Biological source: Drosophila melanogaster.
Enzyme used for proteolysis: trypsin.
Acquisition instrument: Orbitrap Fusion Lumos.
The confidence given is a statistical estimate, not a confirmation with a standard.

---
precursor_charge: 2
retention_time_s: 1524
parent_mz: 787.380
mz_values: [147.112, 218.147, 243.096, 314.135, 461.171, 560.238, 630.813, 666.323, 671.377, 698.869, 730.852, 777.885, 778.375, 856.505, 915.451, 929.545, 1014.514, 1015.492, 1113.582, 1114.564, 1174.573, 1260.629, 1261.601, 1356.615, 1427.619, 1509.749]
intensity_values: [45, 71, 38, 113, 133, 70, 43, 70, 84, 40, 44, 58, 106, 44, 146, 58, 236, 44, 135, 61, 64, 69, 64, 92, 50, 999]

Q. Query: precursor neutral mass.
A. First m/z − 1.00728, then × 2: 1572.745 Da.

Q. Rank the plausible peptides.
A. [Acetyl]-AEAM[Oxidation]VVEDRPAEAK
P(correct): 99%

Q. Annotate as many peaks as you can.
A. 147.112 y1; 218.147 y2; 671.377 y6; 915.451 y8; 1014.514 y9; 1113.582 y10; 1260.629 y11; 630.813 y11++; 666.323 y12++; 730.852 y13++; 243.096 b2; 314.135 b3; 461.171 b4; 560.238 b5; 1356.615 b12; 1427.619 b13; 778.375 precursor-H2O++

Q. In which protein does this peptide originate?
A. E3 ubiquitin-protein ligase Iruka (Iru, Q9VHI7), residues 2 to 15.